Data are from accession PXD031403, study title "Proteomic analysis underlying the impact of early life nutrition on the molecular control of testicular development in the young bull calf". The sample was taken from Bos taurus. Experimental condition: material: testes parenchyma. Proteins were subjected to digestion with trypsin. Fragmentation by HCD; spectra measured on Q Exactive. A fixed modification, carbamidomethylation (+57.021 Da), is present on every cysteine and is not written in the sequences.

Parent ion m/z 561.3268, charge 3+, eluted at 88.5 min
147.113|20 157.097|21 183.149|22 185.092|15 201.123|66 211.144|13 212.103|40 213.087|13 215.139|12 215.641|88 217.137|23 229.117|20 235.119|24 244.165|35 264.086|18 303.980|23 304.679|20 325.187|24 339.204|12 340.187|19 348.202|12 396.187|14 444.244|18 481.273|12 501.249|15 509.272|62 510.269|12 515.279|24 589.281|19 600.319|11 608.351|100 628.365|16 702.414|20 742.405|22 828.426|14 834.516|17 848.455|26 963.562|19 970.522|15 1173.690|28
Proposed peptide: PSPNIPIELIPHINK (secure)
Mods: none
Monoisotopic mass: 1680.9563 Da
Error: +1.4 ppm
Matched intensity: 41%
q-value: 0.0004
Stretches of unproven order: P1-S2, P3-N4, P6-I7, P11-N14
Annotated peaks:
608.351: y5
509.272: b5
1173.690: y10
848.455: b8
325.187: PNI internal
157.097: a2
304.679: y5++
147.113: y1
963.562: y8
340.187: PIE internal
834.516: y7
185.092: b2
396.187: b4
348.202: IPH internal
481.273: a5